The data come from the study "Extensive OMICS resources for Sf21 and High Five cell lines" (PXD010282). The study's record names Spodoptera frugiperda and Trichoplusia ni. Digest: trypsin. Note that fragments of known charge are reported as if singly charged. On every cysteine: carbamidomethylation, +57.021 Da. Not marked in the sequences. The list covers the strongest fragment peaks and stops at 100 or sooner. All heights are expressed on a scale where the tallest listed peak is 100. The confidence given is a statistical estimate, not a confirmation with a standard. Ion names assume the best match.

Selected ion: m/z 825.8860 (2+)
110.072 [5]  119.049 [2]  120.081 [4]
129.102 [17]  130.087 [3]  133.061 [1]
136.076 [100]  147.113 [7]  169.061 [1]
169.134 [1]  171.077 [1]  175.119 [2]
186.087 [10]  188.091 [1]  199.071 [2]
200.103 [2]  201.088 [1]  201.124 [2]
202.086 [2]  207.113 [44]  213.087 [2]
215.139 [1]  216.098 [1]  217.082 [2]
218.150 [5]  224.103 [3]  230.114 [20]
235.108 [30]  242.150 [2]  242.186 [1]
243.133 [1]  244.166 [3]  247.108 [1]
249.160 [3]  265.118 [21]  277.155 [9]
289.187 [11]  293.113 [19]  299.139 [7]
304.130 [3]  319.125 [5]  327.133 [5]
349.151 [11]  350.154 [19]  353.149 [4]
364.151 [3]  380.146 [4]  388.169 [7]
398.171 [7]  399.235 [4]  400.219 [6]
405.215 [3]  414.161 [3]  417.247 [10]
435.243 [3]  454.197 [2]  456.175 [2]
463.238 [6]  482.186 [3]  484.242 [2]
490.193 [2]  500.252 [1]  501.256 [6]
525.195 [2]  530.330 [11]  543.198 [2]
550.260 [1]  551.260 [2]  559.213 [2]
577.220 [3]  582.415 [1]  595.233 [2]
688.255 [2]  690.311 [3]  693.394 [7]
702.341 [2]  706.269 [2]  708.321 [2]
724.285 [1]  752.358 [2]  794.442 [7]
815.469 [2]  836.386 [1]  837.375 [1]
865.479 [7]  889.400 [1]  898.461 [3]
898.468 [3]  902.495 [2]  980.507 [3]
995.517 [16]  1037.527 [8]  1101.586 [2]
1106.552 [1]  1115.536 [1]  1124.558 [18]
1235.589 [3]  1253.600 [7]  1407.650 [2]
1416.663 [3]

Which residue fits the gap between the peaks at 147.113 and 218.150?
The spacing of 71.037 matches alanine (A), whose residue mass is 71.037.

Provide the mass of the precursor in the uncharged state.
In daltons, 1649.757, from (m/z − 1.00728) × 2.

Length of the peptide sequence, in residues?
15 amino acid residues.

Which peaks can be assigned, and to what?
y1-H2O at 129.102 | y1-NH3 at 130.087 | Imm-Y at 136.076 | y1 at 147.113 | internal-ES-H2O at 199.071 | internal-QA at 200.103 | y2-NH3 at 201.124 | a2 at 207.113 | internal-ES at 217.082 | y2 at 218.150 | b2 at 235.108 | internal-LQ at 242.150 | internal-TY-H2O at 247.108 | internal-YL-CO at 249.160 | internal-TY at 265.118 | internal-YL at 277.155 | y3 at 289.187 | internal-YE at 293.113 | internal-YY-CO at 299.139 | internal-YY at 327.133 | internal-YES at 380.146 | b3 at 398.171 | y4-H2O at 399.235 | y4-NH3 at 400.219 | internal-YLQ at 405.215 | y4 at 417.247 | internal-YYE at 456.175 | y5 at 530.330 | y6 at 693.394 | y7 at 794.442 | y8 at 865.479 | y9 at 980.507 | y10 at 1037.527 | y11-H2O at 1106.552 | y11 at 1124.558 | y12-H2O at 1235.589 | y12 at 1253.600 | y13 at 1416.663

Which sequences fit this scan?
AYYESGDATYLQAAK, 99%